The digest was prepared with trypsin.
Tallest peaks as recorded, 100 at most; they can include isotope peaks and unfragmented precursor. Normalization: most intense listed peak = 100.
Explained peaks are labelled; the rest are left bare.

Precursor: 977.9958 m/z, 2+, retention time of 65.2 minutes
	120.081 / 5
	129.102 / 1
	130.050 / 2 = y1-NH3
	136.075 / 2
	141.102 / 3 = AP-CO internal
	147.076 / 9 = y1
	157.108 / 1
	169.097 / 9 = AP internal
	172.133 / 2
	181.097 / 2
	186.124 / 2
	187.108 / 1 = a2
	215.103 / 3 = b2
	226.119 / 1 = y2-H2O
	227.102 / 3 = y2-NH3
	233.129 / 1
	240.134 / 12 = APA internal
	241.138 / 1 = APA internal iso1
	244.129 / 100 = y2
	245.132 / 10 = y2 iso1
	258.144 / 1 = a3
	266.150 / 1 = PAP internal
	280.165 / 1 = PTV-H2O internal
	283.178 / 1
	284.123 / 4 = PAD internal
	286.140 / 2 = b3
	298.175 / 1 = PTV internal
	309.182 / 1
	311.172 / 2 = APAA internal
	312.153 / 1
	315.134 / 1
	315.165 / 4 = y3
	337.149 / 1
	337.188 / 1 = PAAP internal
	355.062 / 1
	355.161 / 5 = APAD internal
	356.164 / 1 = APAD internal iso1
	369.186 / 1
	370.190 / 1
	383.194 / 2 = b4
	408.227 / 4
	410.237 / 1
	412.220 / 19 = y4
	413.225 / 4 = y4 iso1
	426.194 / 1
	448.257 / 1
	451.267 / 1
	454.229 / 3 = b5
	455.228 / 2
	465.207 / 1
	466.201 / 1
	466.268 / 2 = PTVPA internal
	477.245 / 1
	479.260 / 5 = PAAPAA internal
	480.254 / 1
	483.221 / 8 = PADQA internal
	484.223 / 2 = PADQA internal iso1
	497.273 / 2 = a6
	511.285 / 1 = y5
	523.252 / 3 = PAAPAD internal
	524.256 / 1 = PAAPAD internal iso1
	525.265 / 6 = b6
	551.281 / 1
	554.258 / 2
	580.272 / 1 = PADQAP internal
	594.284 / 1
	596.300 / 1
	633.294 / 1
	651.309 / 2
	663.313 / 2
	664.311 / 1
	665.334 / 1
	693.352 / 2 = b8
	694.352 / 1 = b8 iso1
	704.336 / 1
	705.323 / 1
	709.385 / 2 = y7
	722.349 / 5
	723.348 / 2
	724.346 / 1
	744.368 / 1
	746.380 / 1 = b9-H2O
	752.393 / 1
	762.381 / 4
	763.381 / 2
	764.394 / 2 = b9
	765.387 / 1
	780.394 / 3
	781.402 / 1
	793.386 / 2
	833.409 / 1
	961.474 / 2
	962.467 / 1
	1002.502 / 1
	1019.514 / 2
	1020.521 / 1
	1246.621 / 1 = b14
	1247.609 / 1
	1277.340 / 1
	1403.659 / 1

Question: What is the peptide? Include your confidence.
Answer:
1) DVAPAAPAAPADQAPTVPAPQ	almost certain, 99%

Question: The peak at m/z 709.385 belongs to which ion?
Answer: The ion at m/z 709.385 is y7, corresponding to the last 7 residues (PTVPAPQ), charge 1+.

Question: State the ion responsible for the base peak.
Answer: Identity of m/z 244.129: y2 - the last 2 residues (PQ), charge 1+.

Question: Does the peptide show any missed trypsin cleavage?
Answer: Count: 0.

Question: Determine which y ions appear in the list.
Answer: y1, y2, y3, y4, y5 and y7.